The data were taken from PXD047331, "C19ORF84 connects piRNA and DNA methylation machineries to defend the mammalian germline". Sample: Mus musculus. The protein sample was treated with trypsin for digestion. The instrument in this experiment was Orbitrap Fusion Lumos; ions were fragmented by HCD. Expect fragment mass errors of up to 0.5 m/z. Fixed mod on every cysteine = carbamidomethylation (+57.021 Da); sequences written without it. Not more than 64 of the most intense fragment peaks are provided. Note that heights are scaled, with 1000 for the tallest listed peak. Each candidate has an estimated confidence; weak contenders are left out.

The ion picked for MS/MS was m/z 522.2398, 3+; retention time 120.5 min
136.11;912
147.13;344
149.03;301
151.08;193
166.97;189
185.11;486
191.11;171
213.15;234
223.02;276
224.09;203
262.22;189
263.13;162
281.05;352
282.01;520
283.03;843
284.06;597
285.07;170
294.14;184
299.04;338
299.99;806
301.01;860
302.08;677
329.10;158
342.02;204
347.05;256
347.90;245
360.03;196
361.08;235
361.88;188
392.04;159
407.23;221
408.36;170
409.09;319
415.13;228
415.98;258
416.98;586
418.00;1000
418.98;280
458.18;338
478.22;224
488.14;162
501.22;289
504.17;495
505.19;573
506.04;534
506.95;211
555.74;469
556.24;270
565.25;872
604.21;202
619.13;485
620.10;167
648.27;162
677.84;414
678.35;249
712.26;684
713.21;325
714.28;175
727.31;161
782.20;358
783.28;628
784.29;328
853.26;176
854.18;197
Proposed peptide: DAM[+15.9949]GDLYAFSAIM[+15.9949]K
Match confidence: 99%
Modified residues: oxidation on M3 and oxidation on M13
Theoretical neutral mass: 1563.6949 Da
Precursor error: +1.7 ppm
Backbone bonds with an ion: 8 of 13
Precursor neutral mass: 1563.698 Da
Order not shown by the fragments: D1-L6
Labelled peaks:
136.11 → imm(Y)
565.25 → y(5)
712.26 → y(6)
783.28 → y(7)
619.13 → b(6)
782.20 → b(7)
147.13 → y(1)
784.29 → y(7) isotope
713.21 → y(6) isotope
478.22 → y(4)
407.23 → y(3)
294.14 → y(2)
853.26 → b(8)
620.10 → b(6) isotope
488.14 → b(5)-H2O
392.04 → y(7)^2+ or b(7)^2+